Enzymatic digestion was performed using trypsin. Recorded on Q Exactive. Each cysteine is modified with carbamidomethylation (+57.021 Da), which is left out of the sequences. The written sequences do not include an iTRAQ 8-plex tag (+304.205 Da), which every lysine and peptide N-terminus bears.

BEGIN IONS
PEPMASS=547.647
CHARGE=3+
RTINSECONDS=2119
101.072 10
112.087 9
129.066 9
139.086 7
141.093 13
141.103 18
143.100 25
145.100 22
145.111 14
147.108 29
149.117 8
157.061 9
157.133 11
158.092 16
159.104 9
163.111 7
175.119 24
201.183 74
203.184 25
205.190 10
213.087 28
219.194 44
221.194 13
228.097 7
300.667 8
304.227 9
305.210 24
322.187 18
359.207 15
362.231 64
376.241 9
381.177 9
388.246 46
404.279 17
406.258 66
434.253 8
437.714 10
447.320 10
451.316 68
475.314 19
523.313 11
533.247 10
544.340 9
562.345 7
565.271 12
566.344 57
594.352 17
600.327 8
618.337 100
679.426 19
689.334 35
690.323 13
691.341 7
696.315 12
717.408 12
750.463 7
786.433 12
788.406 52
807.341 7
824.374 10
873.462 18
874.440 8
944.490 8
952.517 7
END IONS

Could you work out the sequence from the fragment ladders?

Converting the precursor at m/z 547.647 (3+) to neutral mass gives 1639.919 Da.

Stepping through the y ions from the C-terminus, beginning from water plus a proton (19.018):
y1 451.316: +432.298 = K(+304.21)
y2 566.344: +115.028 = D
y3 679.426: +113.082 = L/I
y4 750.463: +71.037 = A
Mass difference, last y ion to MH+: 890.46 = residues left unassigned

Reading the b ions from the N-terminus, with a proton (1.007) as the start:
b1 406.258: +405.251 = T with the terminal +304.21
b3 618.337: +212.079 = maybe D + P; order not shown
b4 717.408: +99.071 = V

b 717.408 plus y 750.463 differs from the neutral mass plus two protons by 174.06 = tentatively S + S

Putting the steps together: T[212.079]V[174.06]ALDK. This is not a full sequence. L is written for L/I.

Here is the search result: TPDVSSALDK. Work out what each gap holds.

212.079 = PD (calculated 212.080)
174.06 = SS (calculated 174.064)
Peptide mass: 1639.924 Da (calculated).

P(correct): 0.99
Ion assignments: whole tag = 305.210, b1 = 406.258, y1 = 451.316, a2 = 475.314, y2 = 566.344, b3-H2O = 600.327, b3 = 618.337, y3 = 679.426, b4 = 717.408, y4 = 750.463, b5-H2O = 786.433, b6-H2O = 873.462, b7-H2O = 944.490